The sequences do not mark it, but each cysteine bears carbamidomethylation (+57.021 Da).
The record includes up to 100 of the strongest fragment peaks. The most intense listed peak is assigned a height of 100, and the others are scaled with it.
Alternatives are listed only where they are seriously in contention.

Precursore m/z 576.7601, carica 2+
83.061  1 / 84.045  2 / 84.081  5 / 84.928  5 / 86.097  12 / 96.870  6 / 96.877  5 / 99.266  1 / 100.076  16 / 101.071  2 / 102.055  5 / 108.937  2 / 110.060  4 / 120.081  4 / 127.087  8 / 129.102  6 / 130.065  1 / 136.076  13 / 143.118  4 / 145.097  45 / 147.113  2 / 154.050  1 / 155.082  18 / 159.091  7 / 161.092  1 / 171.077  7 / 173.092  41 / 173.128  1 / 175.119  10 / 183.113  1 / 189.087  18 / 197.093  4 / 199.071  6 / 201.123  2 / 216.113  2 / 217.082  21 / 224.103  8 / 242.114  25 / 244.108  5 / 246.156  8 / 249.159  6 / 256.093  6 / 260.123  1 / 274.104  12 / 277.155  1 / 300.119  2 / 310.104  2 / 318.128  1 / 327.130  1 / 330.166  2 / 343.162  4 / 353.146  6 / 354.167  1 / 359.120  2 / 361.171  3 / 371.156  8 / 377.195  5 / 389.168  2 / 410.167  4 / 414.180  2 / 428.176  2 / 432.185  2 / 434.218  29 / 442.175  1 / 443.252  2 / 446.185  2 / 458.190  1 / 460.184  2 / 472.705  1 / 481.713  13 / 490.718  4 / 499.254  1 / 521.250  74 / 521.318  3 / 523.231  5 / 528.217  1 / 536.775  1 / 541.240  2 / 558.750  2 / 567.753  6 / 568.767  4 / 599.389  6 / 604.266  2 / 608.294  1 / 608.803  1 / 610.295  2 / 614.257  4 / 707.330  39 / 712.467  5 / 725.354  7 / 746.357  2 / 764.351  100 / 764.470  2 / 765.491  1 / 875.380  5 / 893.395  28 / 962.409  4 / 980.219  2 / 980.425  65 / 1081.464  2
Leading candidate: ATSEGWSGMAR
P(correct): 0.99
Modifications: none | Theoretical neutral mass: 1151.5030 Da | Error: +2.3 ppm | Share of listed intensity explained: 76% | Residues the ladder does not order: none
Peak identities:
| m/z | ion |
|---|---|
| 84.05 | immonium E-H2O |
| 102.06 | immonium E |
| 145.10 | a2 |
| 155.08 | b2-H2O |
| 159.09 | immonium W |
| 161.09 | internal-TS-CO |
| 171.08 | internal-TS-H2O |
| 173.09 | b2 |
| 175.12 | y1 |
| 189.09 | internal-TS |
| 199.07 | internal-SE-H2O |
| 216.11 | internal-GW-CO |
| 217.08 | internal-SE |
| 242.11 | b3-H2O |
| 244.11 | internal-GW |
| 246.16 | y2 |
| 256.09 | internal-SEG-H2O |
| 260.12 | b3 |
| 274.10 | internal-SEG |
| 300.12 | internal-TSE-H2O |
| 318.13 | internal-TSE |
| 354.17 | y6(2+) |
| 361.17 | a4 |
| 371.16 | b4-H2O |
| 377.20 | y3 |
| 389.17 | b4 |
| 428.18 | b5-H2O |
| 434.22 | y4 |
| 446.19 | b5 |
| 460.18 | internal-SEGW |
| 481.71 | y9-H2O(2+) |
| 490.72 | y9(2+) |
| 521.25 | y5 |
| 541.24 | y10(2+) |
| 567.75 | p-H2O(2+) |
| 614.26 | b6-H2O |
| 707.33 | y6 |
| 764.35 | y7 |
| 875.38 | y8-H2O |
| 893.40 | y8 |
| 962.41 | y9-H2O |
| 980.43 | y9 |
| 1081.46 | y10 |

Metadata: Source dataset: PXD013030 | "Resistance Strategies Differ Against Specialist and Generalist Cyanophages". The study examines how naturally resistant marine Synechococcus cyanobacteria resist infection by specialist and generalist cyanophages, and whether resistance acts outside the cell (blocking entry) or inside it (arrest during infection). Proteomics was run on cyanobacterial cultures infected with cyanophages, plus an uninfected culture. Proteins were digested with trypsin. The fragmentation method was HCD, and the measurements were made on Q Exactive.